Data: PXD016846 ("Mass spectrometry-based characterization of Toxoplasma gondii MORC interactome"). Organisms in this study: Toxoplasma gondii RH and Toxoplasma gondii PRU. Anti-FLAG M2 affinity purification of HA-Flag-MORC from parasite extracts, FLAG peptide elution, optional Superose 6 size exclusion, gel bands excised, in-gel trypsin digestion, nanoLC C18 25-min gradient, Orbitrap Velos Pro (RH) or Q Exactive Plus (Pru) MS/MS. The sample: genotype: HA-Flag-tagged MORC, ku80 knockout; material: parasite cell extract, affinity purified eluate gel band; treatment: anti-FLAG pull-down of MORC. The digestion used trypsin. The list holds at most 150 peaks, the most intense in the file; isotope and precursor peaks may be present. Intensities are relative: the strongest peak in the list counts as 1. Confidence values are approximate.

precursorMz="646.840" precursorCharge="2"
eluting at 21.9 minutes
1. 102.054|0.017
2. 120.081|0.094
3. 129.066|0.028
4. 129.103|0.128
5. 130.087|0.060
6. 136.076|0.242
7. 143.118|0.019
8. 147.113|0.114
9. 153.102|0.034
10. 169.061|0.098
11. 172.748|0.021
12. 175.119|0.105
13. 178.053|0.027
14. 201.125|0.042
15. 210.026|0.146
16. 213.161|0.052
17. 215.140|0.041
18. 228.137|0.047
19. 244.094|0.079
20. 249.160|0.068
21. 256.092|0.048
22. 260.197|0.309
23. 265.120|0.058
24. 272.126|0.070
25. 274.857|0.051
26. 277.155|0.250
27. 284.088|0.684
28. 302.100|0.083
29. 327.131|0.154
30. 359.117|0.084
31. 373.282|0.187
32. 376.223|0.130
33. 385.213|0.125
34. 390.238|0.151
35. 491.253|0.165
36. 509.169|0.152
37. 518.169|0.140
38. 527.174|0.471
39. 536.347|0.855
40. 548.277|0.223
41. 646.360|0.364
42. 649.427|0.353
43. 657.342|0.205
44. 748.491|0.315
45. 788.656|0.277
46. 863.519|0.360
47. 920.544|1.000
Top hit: EGDAGDVLYILK
ID confidence: 0.99
Also possible: nothing close
Modified residues: none; Formula: C58H93N13O20; Matched intensity: 73%; Bond coverage: 9 of 11; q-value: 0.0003; Residues whose order the peaks leave open: E1-D3
Matched peaks:
- y8+, 920.544
- y4+, 536.347
- b3-H2O+, 284.088
- b6-H2O+, 527.174
- y7+, 863.519
- y5+, 649.427
- y6+, 748.491
- y2+, 260.197
- int(LY), 277.155
- immonium Y, 136.076
- y3+, 373.282
- int(DVLY), 491.253
- int(LYI), 390.238
- int(VLY), 376.223
- y1-H2O+, 129.103
- y1+, 147.113
- b2-H2O+, 169.061
- int(DAGD), 359.117
- b3+, 302.100
- int(GDA), 244.094
- int(GDV), 272.126
- int(LY-CO), 249.160
- y1-NH3+, 130.087
- int(VL), 213.161
- int(AG), 129.066
- a1+, 102.054